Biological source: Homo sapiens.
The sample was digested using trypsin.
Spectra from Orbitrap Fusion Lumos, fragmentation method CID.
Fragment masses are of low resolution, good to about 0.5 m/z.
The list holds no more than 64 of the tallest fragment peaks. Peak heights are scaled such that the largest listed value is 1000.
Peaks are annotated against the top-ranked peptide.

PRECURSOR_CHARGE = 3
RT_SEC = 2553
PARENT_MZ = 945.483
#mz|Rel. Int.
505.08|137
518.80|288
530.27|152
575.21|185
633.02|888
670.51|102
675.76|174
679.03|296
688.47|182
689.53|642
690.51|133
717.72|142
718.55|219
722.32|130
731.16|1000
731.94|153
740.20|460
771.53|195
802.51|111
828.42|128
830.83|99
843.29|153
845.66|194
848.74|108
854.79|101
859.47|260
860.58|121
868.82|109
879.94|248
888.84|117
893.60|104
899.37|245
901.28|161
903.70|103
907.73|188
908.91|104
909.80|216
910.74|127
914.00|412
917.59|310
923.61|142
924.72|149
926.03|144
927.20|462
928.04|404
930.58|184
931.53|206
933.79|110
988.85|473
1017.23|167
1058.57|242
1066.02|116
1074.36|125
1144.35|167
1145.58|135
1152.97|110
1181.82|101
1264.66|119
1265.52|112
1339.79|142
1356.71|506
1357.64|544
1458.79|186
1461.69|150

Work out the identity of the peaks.
530.27 (y3 +GPK(+229.16)); 688.47 (y5 +SA); 802.51 (y6 +N); 859.47 (y7 +G); 930.58 (y8 +A); 1058.57 (y10 +GA); 1145.58 (y11 +S); 1356.71 (y13 +PN); 679.03 (y13^2); 828.42 (b6); 899.37 (b7 +A); 518.80 (b8^2 +H); 1264.66 (b10 +LD); 633.02 (b10^2); 689.53 (b11^2 +I); 740.20 (b12^2 +T); 845.66 (b14^2 +PN); 888.84 (b15^2 +S); 917.59 (b16^2 +G); 988.85 (b18^2 +AA); 1017.23 (b19^2 +G); 1074.36 (b20^2 +N); 1152.97 (b22^2 +SA); 1181.82 (b23^2 +G); 879.94 (b15-H2O^2); 860.58 (y7 iso1); 1265.52 (b10 iso1)

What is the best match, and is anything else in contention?
(+229.16)-SHTSEGAHLDITPNSGAAGNSAGPK(+229.16)
Chance of being right: 0.99